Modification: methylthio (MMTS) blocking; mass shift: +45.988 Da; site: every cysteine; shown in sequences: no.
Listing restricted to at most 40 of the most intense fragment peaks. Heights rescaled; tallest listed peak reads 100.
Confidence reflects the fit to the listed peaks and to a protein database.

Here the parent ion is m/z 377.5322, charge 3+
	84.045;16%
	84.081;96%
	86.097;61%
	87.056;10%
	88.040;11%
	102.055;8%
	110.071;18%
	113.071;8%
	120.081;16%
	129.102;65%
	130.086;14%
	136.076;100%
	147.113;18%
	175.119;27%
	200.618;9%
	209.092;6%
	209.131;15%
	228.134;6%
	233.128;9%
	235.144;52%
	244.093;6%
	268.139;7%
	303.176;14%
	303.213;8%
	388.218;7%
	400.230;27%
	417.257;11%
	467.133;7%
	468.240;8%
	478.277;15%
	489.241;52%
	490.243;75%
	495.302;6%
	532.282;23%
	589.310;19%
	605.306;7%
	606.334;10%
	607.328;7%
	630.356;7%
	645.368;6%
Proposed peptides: {"NTHHAGLPQR": "90%"}
Formula: C47H75N19O14
Bonds covered: 3 of 9
Source protein: Serine/threonine-protein kinase PTK2/STK2 (PTK2, P47116)
Protein positions: 159-168
Protein's organism: Saccharomyces cerevisiae
Precursor neutral mass: 1129.575 Da
Stretches of unproven order: N1-L7
Identified fragments:
m/z 86.097: imm(L/I)
m/z 175.119: y1
m/z 400.230: y3
m/z 110.071: imm(H)
m/z 84.045: imm(Q-NH3)
m/z 303.176: y2
m/z 87.056: a1
m/z 200.618: y3 2+
m/z 495.302: y4-H2O

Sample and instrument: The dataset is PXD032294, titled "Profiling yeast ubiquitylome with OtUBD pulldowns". Derived from Saccharomyces cerevisiae. Recorded for this sample: material: whole cell lysate, affinity pulldown eluate; medium: YPD; time: mid-exponential phase. enzyme=trypsin. MS/MS acquired on Q Exactive.